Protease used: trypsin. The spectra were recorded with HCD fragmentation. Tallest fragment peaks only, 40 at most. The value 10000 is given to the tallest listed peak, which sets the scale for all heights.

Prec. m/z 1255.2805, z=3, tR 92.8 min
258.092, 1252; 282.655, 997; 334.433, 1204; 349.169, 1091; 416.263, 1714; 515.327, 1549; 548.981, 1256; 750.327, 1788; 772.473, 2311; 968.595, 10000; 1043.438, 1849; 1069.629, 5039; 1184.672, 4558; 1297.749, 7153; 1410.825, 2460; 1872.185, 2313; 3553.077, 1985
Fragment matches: [(416.26, "y3"), (515.33, "y4"), (772.47, "y7"), (968.60, "y9"), (1069.63, "y10"), (1184.67, "y11"), (1297.75, "y12"), (1410.83, "y13"), (750.33, "b6-H2O"), (258.09, "PC[Carbamidomethyl] internal")]
Interpretation: FYSPSWPYSYIGEQNPC[Carbamidomethyl]NYILDTPVGSLVQIR
Confidence: probable, 90%
PTMs: carbamidomethylation on C17
Theoretical neutral mass: 3762.8028 Da
Matched intensity: 78%
Cleavages seen: 8 of 31
Neutral mass: 3762.820 Da
Residues whose order the peaks leave open: F1-Y19, P24-V25, G26-L28, Q30-R32